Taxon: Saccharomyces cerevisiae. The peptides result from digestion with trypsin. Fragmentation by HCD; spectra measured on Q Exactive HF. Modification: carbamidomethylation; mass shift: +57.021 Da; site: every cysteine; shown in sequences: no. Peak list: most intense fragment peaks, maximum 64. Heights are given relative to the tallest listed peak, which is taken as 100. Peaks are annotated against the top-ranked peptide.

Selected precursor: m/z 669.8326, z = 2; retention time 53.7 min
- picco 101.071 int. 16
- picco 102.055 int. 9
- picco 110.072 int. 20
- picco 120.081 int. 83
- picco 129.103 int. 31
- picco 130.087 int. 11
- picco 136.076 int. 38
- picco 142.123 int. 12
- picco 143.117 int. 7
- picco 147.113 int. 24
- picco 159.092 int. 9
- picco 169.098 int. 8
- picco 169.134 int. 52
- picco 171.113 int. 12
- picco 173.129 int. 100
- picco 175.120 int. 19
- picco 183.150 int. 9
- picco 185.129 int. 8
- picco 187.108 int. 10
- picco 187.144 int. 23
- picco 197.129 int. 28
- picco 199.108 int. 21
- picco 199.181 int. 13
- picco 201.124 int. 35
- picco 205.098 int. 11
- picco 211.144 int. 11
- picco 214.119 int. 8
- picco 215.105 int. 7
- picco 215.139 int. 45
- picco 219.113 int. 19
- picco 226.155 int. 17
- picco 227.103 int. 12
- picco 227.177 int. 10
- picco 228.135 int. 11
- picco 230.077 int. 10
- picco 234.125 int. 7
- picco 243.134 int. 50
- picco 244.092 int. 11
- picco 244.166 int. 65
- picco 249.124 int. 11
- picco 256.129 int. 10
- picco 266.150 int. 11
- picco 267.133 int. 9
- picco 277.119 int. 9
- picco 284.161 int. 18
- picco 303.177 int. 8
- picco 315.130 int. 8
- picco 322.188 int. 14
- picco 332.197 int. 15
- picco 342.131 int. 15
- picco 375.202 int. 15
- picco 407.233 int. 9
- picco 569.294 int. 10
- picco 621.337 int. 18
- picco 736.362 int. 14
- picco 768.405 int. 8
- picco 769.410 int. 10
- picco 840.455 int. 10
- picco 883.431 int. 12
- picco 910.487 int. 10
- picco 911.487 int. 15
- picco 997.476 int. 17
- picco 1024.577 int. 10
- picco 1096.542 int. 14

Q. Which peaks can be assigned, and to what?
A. 175.120 = y1, 322.188 = y2, 621.337 = y5, 736.362 = y6, 883.431 = y7, 997.476 = y8, 1096.542 = y9, 243.134 = b2, 215.139 = a2, 102.055 = imm(E), 120.081 = imm(F)

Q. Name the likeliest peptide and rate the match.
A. LEVNFDAVEFR
How sure: probable, 90%
Close rivals: none close

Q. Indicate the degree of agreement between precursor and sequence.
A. Calculation gives m/z 669.8381, hence an error of -8.2 ppm.